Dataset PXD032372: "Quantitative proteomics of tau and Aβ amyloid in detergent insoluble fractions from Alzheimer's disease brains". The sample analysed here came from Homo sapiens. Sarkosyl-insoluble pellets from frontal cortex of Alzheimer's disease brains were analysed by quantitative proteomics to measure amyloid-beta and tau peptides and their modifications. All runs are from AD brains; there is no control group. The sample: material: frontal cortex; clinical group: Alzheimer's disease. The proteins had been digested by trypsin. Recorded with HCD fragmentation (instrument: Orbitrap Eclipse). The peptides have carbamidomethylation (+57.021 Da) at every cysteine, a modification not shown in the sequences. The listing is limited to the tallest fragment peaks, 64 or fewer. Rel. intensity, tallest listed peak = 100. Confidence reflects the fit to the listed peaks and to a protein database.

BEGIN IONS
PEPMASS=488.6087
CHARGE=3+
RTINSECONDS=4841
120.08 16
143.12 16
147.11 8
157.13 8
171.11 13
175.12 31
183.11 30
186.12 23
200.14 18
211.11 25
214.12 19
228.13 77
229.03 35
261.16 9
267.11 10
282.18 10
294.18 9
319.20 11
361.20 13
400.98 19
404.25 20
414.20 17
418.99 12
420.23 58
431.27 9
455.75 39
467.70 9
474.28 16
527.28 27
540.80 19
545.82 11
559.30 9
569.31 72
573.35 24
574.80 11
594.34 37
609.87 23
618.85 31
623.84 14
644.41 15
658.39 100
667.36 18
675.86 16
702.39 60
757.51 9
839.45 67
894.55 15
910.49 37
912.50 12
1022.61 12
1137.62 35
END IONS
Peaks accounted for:
175.12  y(1)
186.12  internal NV-CO
200.14  a(2)
211.11  b(2)-NH3
214.12  internal NV
228.13  b(2)
267.11  internal HE
361.20  y(2)
420.23  y(6)^2+
455.75  y(7)^2+
474.28  y(3)
540.80  y(9)^2+
569.31  y(10)^2+
573.35  y(4)
618.85  y(11)^2+
667.36  y(12)-NH3^2+
675.86  y(12)^2+
702.39  y(5)
839.45  y(6)
910.49  y(7)
1137.62  y(10)
Suggested sequence: LNVGGLAHEVLWR
Conf.: 0.99
Could also be: none
Modified residues: none
Elemental formula: C67H106N20O17
Intensity explained: 56%
Protein: Potassium voltage-gated channel subfamily B member 1 (KCNB1, Q14721)
Species: Homo sapiens
Probably co-isolated: AVENLIPPVQHILLDRK/4 at m/z 489.54, with y(1) 147.11, b(2) 171.11, b(4) 414.20, b(5) 527.28, y(5) 644.41, y(7) 894.55, y(8) 1022.61